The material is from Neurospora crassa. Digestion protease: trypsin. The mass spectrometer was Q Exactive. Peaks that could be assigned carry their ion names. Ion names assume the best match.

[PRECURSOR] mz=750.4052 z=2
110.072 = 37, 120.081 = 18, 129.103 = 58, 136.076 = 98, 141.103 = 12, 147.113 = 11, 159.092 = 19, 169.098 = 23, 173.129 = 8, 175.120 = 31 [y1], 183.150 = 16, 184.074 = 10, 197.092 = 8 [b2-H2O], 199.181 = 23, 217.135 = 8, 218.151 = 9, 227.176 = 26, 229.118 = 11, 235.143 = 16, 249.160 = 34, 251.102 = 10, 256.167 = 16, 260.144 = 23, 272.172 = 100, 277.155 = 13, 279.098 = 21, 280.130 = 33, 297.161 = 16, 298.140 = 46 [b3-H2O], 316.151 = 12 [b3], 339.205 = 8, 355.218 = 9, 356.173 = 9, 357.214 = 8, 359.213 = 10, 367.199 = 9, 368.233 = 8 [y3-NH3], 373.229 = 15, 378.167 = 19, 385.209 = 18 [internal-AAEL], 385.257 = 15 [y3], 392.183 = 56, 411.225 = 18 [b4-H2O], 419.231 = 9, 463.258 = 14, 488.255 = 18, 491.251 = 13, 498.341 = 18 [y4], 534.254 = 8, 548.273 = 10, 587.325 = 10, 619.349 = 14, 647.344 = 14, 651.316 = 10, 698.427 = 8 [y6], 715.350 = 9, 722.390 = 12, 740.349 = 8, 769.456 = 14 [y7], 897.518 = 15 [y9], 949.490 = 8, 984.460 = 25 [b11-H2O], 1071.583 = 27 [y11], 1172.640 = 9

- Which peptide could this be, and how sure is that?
  [Acetyl]-ATTLSSGAAAELPIR - 99%

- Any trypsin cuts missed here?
  There are none.

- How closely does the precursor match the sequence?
  With a calculated m/z of 750.4068, the error comes to -2.2 ppm.